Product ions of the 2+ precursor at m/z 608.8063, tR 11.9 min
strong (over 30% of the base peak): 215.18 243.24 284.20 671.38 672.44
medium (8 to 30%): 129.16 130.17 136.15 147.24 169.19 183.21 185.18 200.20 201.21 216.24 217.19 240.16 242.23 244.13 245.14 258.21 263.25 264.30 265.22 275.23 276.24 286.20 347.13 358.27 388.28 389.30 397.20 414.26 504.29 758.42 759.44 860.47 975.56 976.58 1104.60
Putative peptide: IEDTSPADLQK
Assignment confidence: high
Also possible: n/a
PTMs: none
Monoisotopic mass: 1215.5983 Da
Cleavages seen: 7 of 10
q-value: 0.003
Protein match: 3-dehydrosphinganine reductase (408892, A0A7M7R342)
Position in protein: 134-144
Precursor neutral mass: 1215.598 Da
Fragment annotation: 129.16: y(1)-18; 147.24: y(1); 215.18: a(2); 243.24: b(2); 258.21: y(2)-17; 275.23: y(2); 358.27: b(3); 388.28: y(3); 671.38: y(6); 758.42: y(7)

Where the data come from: The sample originates from Apis mellifera. Sample conditions: material: hemocytes; extract: cell-surface tryptic shaving peptides. The sample was digested using trypsin. Which instrument and fragmentation? Orbitrap Exploris 240 and HCD. MS2 resolution: low (0.5 m/z tolerance).